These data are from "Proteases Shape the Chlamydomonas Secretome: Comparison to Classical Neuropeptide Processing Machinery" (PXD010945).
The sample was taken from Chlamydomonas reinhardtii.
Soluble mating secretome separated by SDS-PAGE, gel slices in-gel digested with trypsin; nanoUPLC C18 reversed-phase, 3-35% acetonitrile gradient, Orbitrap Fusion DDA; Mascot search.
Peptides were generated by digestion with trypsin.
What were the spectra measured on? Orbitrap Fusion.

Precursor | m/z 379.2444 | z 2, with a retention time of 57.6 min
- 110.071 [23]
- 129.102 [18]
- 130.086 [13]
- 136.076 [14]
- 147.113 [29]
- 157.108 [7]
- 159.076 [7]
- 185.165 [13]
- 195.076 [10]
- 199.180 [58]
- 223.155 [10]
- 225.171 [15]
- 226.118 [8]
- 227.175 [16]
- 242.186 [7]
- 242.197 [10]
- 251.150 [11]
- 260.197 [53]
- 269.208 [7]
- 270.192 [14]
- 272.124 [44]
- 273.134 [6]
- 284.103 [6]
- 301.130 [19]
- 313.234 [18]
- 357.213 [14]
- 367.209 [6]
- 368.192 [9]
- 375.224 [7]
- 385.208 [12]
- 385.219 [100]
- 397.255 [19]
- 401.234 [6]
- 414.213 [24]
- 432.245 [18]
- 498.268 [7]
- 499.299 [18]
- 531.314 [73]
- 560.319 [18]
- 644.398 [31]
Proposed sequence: ILVGDIK, probability 99%
Molecular formula: C35H64N8O10 | Monoisotopic mass: 756.4745 Da | Source protein: Clp ATPase C-terminal domain-containing protein (CHLRE_02g143307v5, A0A2K3E4J3) | Taxon: Chlamydomonas reinhardtii | Observed mass: 756.474 Da
Interpreted peaks: 531.31: y(5), 199.18: a(2), 260.20: y(2), 272.12: int VGD, 644.40: y(6), 147.11: y(1), 432.25: y(4), 129.10: y(1)-18, 227.18: b(2), 357.21: y(3)-18, 130.09: y(1)-17, 385.21: int LVGD, 242.19: y(2)-18, 375.22: y(3)